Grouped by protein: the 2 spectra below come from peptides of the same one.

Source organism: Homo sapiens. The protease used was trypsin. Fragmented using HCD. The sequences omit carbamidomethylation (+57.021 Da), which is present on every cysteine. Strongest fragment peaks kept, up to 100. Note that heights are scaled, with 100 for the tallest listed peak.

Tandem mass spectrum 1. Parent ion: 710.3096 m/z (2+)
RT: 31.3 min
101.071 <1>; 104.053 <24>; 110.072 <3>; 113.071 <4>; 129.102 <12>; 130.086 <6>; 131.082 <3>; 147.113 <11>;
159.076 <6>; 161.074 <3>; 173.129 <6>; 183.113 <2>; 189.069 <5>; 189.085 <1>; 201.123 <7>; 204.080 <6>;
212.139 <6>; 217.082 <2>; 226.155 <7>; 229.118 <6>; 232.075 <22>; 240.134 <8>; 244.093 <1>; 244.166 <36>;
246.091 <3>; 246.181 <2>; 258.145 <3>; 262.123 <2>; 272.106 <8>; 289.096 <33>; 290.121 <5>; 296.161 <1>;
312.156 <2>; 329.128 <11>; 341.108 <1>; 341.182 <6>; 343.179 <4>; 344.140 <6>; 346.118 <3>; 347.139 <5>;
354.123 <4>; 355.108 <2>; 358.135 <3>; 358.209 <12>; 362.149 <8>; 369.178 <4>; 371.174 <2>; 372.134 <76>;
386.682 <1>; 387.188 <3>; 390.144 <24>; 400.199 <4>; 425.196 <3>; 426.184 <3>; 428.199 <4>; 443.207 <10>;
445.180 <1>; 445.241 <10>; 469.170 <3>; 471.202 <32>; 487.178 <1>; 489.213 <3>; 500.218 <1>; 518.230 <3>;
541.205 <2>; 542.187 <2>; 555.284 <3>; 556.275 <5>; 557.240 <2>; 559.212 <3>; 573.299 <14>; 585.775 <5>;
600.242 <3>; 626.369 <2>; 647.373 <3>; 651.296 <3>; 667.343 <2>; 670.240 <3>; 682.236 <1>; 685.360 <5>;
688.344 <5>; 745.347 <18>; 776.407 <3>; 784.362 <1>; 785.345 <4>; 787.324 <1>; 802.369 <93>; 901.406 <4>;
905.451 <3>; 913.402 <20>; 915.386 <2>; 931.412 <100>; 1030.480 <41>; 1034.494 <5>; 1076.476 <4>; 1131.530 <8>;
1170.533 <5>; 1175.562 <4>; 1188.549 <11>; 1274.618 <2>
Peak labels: 101.071 [imm(Q)] | 104.053 [imm(M)] | 129.102 [y1-H2O] | 130.086 [y1-NH3] | 131.082 [int GT-CO] | 147.113 [y1] | 159.076 [int GT] | 161.074 [int MG-CO] | 173.129 [int TV-CO] | 183.113 [int TV-H2O] | 189.069 [int MG] | 201.123 [int TV] | 204.080 [a2] | 226.155 [y2-H2O] | 229.118 [int VE] | 232.075 [b2] | 240.134 [int GTV-H2O] | 244.093 [int DQ] | 244.166 [y2] | 258.145 [int GTV] | 289.096 [b3] | 341.182 [y3-NH3] | 358.135 [int GGDQ] | 358.209 [y3] | 362.149 [a4] | 372.134 [b4-H2O] | 387.188 [int GTVE] | 390.144 [b4] | 445.241 [y4] | 471.202 [b5-H2O] | 489.213 [b5] | 555.284 [y5-H2O] | 556.275 [y5-NH3] | 573.299 [y5] | 585.775 [y12-H2O(2+)] | 600.242 [b6-H2O] | 651.296 [y13-H2O(2+)] | 745.347 [y7] | 784.362 [y8-H2O] | 785.345 [y8-NH3] | 802.369 [y8] | 913.402 [y9-H2O] | 931.412 [y9] | 1030.480 [y10] | 1131.530 [y11] | 1170.533 [y12-H2O] | 1188.549 [y12]
Peptide call: (carb)-GMGTVEGGDQSNPK, probability 0.99

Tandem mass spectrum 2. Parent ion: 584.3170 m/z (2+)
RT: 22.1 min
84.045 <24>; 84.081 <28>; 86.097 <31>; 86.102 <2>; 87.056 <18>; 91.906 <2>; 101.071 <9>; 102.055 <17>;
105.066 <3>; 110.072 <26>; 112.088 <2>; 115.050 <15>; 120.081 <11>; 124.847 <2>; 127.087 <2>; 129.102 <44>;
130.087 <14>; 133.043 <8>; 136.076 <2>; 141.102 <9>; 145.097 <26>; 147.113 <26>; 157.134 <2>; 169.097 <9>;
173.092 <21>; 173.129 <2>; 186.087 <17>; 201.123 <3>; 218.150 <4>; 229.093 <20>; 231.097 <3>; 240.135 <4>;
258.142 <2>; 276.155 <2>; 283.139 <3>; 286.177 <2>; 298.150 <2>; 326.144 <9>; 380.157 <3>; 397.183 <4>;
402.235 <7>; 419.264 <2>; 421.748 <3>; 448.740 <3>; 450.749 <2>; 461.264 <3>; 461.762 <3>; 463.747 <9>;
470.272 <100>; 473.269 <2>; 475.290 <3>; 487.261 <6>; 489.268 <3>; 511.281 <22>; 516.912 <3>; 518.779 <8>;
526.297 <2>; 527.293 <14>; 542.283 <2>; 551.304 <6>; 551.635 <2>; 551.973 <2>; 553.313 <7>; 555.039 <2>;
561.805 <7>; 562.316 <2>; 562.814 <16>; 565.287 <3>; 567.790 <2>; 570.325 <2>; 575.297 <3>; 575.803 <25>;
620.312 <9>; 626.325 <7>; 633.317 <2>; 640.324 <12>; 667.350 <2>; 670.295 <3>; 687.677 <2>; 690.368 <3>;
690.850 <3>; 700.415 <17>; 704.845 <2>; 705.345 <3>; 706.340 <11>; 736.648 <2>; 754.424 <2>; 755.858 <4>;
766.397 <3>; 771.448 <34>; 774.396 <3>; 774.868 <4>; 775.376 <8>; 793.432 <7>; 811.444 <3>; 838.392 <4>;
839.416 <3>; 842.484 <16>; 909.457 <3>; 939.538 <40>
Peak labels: 84.081 [imm(K-NH3)] | 87.056 [a1] | 112.088 [imm(R-NH3)] | 115.050 [b1] | 129.102 [y1-H2O] | 130.087 [y1-NH3] | 141.102 [int PA-CO] | 147.113 [y1] | 169.097 [int PA] | 201.123 [y2-NH3] | 218.150 [y2] | 229.093 [b2] | 240.135 [int PAA] | 283.139 [int NPA] | 298.150 [a3] | 326.144 [b3] | 380.157 [b4-NH3] | 397.183 [b4] | 402.235 [y4] | 421.748 [y9(2+)] | 461.264 [y10-H2O(2+)] | 461.762 [y10-NH3(2+)] | 470.272 [y10(2+)] | 473.269 [y5] | 518.779 [y11-NH3(2+)] | 527.293 [y11(2+)] | 575.803 [parent-NH3(2+)] | 700.415 [y7] | 754.424 [y8-NH3] | 766.397 [b8] | 771.448 [y8] | 842.484 [y9] | 939.538 [y10]
Peptide call: (carb)-ANPAAARAPSAK, probability 0.99

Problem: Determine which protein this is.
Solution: Treacle protein (TCOF1, Q13428).

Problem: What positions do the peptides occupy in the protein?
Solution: ANPAAARAPSAK (792-803), GMGTVEGGDQSNPK (1424-1437).

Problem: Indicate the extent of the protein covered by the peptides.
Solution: In residues: 26 of 1488, or 2%.